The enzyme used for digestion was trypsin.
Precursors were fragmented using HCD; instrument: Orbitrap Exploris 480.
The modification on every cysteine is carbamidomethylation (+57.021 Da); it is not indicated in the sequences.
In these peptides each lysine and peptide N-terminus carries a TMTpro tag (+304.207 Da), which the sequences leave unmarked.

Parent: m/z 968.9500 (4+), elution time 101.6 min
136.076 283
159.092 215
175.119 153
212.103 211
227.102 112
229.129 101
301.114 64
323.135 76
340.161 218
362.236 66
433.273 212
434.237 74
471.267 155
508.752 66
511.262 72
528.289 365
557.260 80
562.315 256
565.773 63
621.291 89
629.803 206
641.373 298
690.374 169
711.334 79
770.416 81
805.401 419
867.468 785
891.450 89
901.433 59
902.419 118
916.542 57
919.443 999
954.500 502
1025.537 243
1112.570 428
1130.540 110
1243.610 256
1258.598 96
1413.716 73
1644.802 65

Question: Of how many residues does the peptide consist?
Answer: It contains 34 residues.

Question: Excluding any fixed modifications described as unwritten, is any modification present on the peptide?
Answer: No modification to report.

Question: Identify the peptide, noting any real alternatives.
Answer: GAEQDNPNQYSWGENYAGSSGLMSASPELGPAQR
P(correct): 99%
Alternative assignments: nothing close

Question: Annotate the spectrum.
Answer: 175.119 = y1 +R, 471.267 = y4 +PAQ, 528.289 = y5 +G, 641.373 = y6 +L, 770.416 = y7 +E, 867.468 = y8 +P, 434.237 = y8++, 954.500 = y9 +S, 1025.537 = y10 +A, 1112.570 = y11 +S, 1243.610 = y12 +M, 1413.716 = y14 +GL, 1644.802 = y17 +GSS, 362.236 = b1 +G, 433.273 = b2 +A, 562.315 = b3 +E, 690.374 = b4 +Q, 805.401 = b5 +D, 919.443 = b6 +N, 1130.540 = b8 +PN, 1258.598 = b9 +Q, 511.262 = y5-NH3, 901.433 = b6-H2O, 902.419 = b6-NH3, 891.450 = a6, 212.103 = internal NP, 227.102 = internal PE, 301.114 = internal GEN, 340.161 = internal PNQ, 136.076 = imm Y, 159.092 = imm W